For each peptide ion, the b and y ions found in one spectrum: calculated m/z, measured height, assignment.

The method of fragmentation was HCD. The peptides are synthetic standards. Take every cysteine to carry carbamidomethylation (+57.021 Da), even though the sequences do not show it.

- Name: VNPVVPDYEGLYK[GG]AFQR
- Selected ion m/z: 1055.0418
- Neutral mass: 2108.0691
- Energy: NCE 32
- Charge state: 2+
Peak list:
175.119 30 [y(1)+]
214.119 180 [b(2)+]
311.171 220 [b(3)+]
410.240 280 [b(4)+]
450.246 20 [y(3)+]
509.308 70 [b(5)+]
521.283 40 [y(4)+]
763.421 40 [y(5)+]
800.891 120 [y(12)++]
850.426 40 [y(13)++]
926.484 50 [y(6)+]
948.486 20 [y(15)++]
1039.568 10 [y(7)+]
1096.590 130 [y(8)+]
1225.632 50 [y(9)+]
1388.696 150 [y(10)+]
1503.723 40 [y(11)+]
1600.775 1000 [y(12)+]
1699.844 100 [y(13)+]
1895.965 10 [y(15)+]

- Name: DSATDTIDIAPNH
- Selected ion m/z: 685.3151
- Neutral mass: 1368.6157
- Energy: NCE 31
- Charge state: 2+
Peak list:
156.077 970 [y(1)+]
203.066 130 [b(2)+]
270.120 110 [y(2)+]
274.103 90 [b(3)+]
367.172 1000 [y(3)+]
375.151 140 [b(4)+]
438.210 500 [y(4)+]
490.178 50 [b(5)+]
551.294 150 [y(5)+]
591.226 100 [b(6)+]
666.321 410 [y(6)+]
779.405 140 [y(7)+]
819.337 40 [b(8)+]
880.452 160 [y(8)+]
995.479 190 [y(9)+]
1096.527 140 [y(10)+]

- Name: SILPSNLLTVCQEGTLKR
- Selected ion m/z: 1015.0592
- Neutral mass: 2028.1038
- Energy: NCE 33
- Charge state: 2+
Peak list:
175.119 160 [y(1)+]
201.123 460 [b(2)+]
303.214 20 [y(2)+]
314.207 100 [b(3)+]
416.298 20 [y(3)+]
498.292 20 [b(5)+]
517.346 20 [y(4)+]
574.367 170 [y(5)+]
596.311 20 [y(10)++]
612.335 20 [b(6)+]
652.853 20 [y(11)++]
703.410 80 [y(6)+]
709.395 50 [y(12)++]
725.419 90 [b(7)+]
766.417 20 [y(13)++]
809.933 50 [y(14)++]
831.468 100 [y(7)+]
858.459 1000 [y(15)++]
915.001 280 [y(16)++]
991.499 560 [y(8)+]
1090.567 360 [y(9)+]
1191.615 750 [y(10)+]
1304.699 550 [y(11)+]
1417.783 130 [y(12)+]
1531.826 40 [y(13)+]
1618.858 60 [y(14)+]
1715.911 200 [y(15)+]

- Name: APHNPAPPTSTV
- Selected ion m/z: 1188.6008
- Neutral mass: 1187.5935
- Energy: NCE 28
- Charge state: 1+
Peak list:
306.156 20 [b(3)+]
420.199 270 [b(4)+]
504.266 20 [y(5)+]
517.252 50 [b(5)+]
588.289 340 [b(6)+]
601.319 1000 [y(6)+]
672.356 30 [y(7)+]
685.342 30 [b(7)+]
769.409 320 [y(8)+]
883.442 150 [b(9)+]
970.474 30 [b(10)+]
1020.511 630 [y(10)+]
1071.522 20 [b(11)+]
1117.564 30 [y(11)+]

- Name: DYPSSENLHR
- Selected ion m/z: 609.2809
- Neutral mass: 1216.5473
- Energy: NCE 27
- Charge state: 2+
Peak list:
175.119 20 [y(1)+]
279.098 40 [b(2)+]
312.178 20 [y(2)+]
421.709 10 [y(7)++]
470.236 1000 [y(8)++]
539.305 20 [y(4)+]
551.767 70 [y(9)++]
668.347 20 [y(5)+]
755.379 50 [y(6)+]
842.411 80 [y(7)+]
939.464 220 [y(8)+]

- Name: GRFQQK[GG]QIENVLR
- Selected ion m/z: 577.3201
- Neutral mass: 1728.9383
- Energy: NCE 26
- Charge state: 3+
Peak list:
175.119 110 [y(1)+]
214.130 50 [b(2)+]
288.203 100 [y(2)+]
309.161 20 [b(5)++]
361.198 40 [b(3)+]
372.224 10 [y(6)++]
387.271 60 [y(3)+]
430.230 300 [b(6)++]
436.253 30 [y(7)++]
489.257 260 [b(4)+]
494.260 420 [b(7)++]
501.314 340 [y(4)+]
550.802 240 [b(8)++]
557.322 140 [y(8)++]
615.323 80 [b(9)++]
617.315 440 [b(5)+]
621.352 30 [y(9)++]
630.357 1000 [y(5)+]
672.344 40 [b(10)++]
721.879 40 [b(11)++]
743.441 860 [y(6)+]
758.915 30 [y(11)++]
778.421 30 [b(12)++]
859.453 120 [b(6)+]
871.500 440 [y(7)+]
987.512 90 [b(7)+]
1113.637 70 [y(8)+]

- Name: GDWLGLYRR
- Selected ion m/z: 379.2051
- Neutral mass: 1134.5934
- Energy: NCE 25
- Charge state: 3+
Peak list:
173.056 100 [b(2)+]
175.119 40 [y(1)+]
304.187 20 [y(4)++]
332.698 510 [y(5)++]
359.135 40 [b(3)+]
389.240 740 [y(6)++]
482.280 1000 [y(7)++]
494.283 10 [y(3)+]
539.793 30 [y(8)++]
664.389 30 [y(5)+]

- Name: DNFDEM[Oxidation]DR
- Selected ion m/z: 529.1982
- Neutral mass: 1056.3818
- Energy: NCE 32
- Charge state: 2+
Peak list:
175.119 320 [y(1)+]
230.077 1000 [b(2)+]
290.146 160 [y(2)+]
377.146 50 [b(3)+]
414.663 140 [y(6)++]
437.181 240 [y(3)+]
566.224 670 [y(4)+]
681.251 870 [y(5)+]
828.319 720 [y(6)+]

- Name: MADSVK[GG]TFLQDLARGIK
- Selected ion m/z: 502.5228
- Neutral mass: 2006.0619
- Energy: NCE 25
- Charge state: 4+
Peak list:
147.113 70 [y(1)+]
203.085 170 [b(2)+]
318.112 40 [b(3)+]
329.224 40 [y(6)++]
373.679 100 [b(6)++]
405.144 60 [b(4)+]
424.203 40 [b(7)++]
450.767 120 [y(8)++]
501.960 280 [y(12)+++]
504.212 130 [b(5)+]
507.309 530 [y(9)++]
534.982 100 [y(13)+++]
563.993 200 [y(14)+++]
580.843 540 [y(10)++]
602.335 570 [y(15)+++]
626.014 610 [y(16)+++]
631.367 1000 [y(11)++]
752.436 240 [y(12)++]
772.468 50 [y(7)+]
801.970 70 [y(13)++]
845.486 100 [y(14)++]

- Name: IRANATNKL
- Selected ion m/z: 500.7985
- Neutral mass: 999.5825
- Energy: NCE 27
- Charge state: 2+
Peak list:
260.197 267 [y(2)+]
374.240 67 [y(3)+]
435.251 267 [b(8)++]
444.257 800 [y(8)++]
455.272 133 [b(4)+]
526.310 333 [b(5)+]
627.357 667 [b(6)+]
741.400 1000 [b(7)+]
869.495 133 [b(8)+]